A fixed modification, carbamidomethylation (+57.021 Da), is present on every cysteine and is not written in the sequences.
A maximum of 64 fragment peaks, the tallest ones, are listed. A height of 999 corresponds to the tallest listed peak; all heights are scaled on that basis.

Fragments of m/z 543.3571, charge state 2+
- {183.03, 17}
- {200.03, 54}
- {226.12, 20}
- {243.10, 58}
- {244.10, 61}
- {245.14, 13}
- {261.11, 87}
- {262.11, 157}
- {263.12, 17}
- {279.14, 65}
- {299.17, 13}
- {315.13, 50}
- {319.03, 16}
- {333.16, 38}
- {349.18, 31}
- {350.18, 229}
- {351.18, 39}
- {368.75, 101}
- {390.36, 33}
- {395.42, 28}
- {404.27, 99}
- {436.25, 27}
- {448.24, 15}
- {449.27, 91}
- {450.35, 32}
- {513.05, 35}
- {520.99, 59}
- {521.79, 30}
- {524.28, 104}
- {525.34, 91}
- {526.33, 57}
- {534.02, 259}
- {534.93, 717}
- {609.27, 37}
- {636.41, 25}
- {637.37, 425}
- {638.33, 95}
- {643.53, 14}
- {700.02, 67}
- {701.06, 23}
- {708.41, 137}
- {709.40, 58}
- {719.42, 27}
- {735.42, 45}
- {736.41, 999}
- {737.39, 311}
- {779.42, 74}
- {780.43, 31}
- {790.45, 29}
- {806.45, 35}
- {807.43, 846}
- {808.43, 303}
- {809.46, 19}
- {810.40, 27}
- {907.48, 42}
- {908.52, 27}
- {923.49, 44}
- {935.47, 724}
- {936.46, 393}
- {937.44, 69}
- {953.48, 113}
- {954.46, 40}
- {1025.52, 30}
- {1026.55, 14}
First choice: R[Label:13C(6)]LTFLVAQK[Label:2H(4)] (confidence 99%)
PTMs: a heavy SILAC label on R1 and a SILAC label on K9
Molecular formula: C44[13C]6H82[2H]4N14O12
Matched intensity: 72%
Bond coverage: 7 of 8
From protein: Acetyl-CoA carboxylase 1 (ACACA, Q13085)
Location: 1326-1334
Protein's organism: Homo sapiens
Observed mass: 1084.700 Da
Identified fragments:
279.14: y2+
350.18: y3+
449.27: y4+
810.40: y7+
923.49: y8+
524.28: b4+
637.37: b5+
736.41: b6+
368.75: b6++
807.43: b7+
404.27: b7++
935.47: b8+
261.11: y2-H2O+
262.11: y2-NH3+
333.16: y3-NH3+
719.42: b6-NH3+
790.45: b7-NH3+
349.18: a3+
708.41: a6+
534.02: p-H2O++
351.18: y3+ iso1
450.35: y4+ iso1
638.33: b5+ iso1
737.39: b6+ iso1
808.43: b7+ iso1
936.46: b8+ iso1

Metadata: Species: Homo sapiens. Conditions of this sample: strain: 293T; material: cell lysate; extract: streptavidin affinity purification. The digestion used trypsin. The peptides were measured on LTQ Orbitrap Velos. Low-resolution MS/MS; allow 0.5 m/z on fragment masses.